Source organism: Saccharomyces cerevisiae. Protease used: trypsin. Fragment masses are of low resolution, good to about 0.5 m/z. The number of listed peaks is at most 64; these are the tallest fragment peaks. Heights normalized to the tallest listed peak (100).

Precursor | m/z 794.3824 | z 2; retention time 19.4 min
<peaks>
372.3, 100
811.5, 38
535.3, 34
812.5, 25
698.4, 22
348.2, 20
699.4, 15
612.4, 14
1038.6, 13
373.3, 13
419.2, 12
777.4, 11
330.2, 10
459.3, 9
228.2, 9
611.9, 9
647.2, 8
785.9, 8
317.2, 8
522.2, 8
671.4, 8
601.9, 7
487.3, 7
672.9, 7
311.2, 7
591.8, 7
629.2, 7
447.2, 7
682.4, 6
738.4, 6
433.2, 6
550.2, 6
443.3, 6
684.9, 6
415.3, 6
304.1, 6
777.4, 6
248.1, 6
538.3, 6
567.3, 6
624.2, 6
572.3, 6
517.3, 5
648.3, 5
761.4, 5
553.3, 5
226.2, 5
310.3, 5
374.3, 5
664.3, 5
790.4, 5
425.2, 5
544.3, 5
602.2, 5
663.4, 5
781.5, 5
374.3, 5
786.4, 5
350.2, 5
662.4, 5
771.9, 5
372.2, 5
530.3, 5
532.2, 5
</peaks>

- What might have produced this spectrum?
  MDTMANILYYPQK (prob. 0.99)

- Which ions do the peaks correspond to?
  372.3 is y(3); 535.3 is y(4); 698.4 is y(5); 811.5 is y(6); 1038.6 is y(8); 671.4 is y(11)++; 348.2 is b(3); 550.2 is b(5); 664.3 is b(6); 777.4 is b(7); 517.3 is y(4)-H2O; 330.2 is b(3)-H2O; 532.2 is b(5)-H2O; 647.2 is b(6)-NH3; 522.2 is a(5); 373.3 is y(3) isotope; 812.5 is y(6) isotope